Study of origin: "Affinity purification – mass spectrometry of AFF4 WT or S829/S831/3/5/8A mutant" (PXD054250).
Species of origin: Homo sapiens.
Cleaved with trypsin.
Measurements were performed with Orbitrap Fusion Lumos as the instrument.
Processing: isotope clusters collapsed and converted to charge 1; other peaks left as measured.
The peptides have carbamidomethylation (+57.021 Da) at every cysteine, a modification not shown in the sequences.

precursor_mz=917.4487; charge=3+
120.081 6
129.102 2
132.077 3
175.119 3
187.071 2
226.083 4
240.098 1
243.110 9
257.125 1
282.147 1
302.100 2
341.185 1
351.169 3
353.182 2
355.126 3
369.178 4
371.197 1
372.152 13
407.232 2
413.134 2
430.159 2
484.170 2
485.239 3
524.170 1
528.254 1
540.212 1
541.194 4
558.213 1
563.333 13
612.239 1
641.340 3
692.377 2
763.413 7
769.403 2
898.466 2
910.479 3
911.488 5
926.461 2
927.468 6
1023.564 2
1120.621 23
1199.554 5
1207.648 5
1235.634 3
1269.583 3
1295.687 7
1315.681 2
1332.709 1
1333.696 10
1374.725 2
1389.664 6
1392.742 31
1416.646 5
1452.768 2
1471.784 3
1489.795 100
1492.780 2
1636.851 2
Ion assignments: none made
Sequence: no reliable match
Neutral mass: 2749.324 Da